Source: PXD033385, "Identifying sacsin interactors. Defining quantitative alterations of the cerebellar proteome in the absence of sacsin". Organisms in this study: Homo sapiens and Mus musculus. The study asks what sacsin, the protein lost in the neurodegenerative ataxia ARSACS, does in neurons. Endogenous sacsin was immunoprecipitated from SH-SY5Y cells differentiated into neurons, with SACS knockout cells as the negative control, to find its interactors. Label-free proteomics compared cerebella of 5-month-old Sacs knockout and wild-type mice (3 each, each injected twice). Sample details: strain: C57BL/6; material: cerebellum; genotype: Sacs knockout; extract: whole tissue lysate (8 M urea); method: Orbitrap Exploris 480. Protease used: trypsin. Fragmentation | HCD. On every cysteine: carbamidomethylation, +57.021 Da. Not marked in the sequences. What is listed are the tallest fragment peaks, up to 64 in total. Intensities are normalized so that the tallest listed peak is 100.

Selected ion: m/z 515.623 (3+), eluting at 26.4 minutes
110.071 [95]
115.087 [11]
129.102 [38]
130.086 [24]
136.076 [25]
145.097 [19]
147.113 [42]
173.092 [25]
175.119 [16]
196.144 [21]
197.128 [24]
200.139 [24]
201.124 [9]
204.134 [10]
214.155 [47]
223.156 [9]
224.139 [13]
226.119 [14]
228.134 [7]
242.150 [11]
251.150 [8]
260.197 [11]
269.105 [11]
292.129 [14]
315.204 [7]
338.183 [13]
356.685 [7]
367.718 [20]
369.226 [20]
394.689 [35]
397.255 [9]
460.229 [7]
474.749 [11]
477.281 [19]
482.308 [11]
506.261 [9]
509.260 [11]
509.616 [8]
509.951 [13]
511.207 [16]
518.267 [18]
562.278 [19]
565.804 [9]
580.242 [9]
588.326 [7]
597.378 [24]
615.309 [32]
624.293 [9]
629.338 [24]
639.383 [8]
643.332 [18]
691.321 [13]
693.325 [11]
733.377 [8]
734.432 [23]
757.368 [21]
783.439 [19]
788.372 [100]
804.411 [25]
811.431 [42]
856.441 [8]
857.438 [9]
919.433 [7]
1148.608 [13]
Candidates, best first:
- DIRETPVHSLHLK [very strong]
Calculated mass: 1543.8471 Da
Intensity explained: 43%
Bond coverage: 9 of 12
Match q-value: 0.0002
From protein: Adipose-secreted signaling protein (Adissp, Q9D1K7)
Location: 79-91
Taxon: Mus musculus
Fragment annotation:
110.071 [95] imm(H)
115.087 [11] n/a
129.102 [38] y1-H2O
130.086 [24] y1-NH3
136.076 [25] n/a
145.097 [19] n/a
147.113 [42] y1
173.092 [25] n/a
175.119 [16] n/a
196.144 [21] n/a
197.128 [24] n/a
200.139 [24] n/a
201.124 [9] a2
204.134 [10] n/a
214.155 [47] n/a
223.156 [9] n/a
224.139 [13] n/a
226.119 [14] n/a
228.134 [7] n/a
242.150 [11] n/a
251.150 [8] n/a
260.197 [11] y2
269.105 [11] n/a
292.129 [14] n/a
315.204 [7] n/a
338.183 [13] internal HSL
356.685 [7] b6^2+
367.718 [20] y6^2+
369.226 [20] n/a
394.689 [35] n/a
397.255 [9] y3
460.229 [7] n/a
474.749 [11] b8^2+
477.281 [19] y12^3+
482.308 [11] n/a
506.261 [9] n/a
509.260 [11] b9-H2O^2+
509.616 [8] parent-H2O^3+
509.951 [13] parent-NH3^3+
511.207 [16] n/a
518.267 [18] b9^2+
562.278 [19] n/a
565.804 [9] b10-H2O^2+
580.242 [9] n/a
588.326 [7] n/a
597.378 [24] y5
615.309 [32] b5
624.293 [9] n/a
629.338 [24] n/a
639.383 [8] n/a
643.332 [18] b11^2+
691.321 [13] n/a
693.325 [11] n/a
733.377 [8] n/a
734.432 [23] y6
757.368 [21] n/a
783.439 [19] a7
788.372 [100] n/a
804.411 [25] n/a
811.431 [42] b7
856.441 [8] n/a
857.438 [9] n/a
919.433 [7] n/a
1148.608 [13] b10
Likely interfering peptide: MHNQIPQITCDGK, charge 3, m/z 514.58; its peaks: 204.134 is y2, 269.105 is b2, 511.207 is b4, 580.242 is y5, 624.293 is b5, 693.325 is y6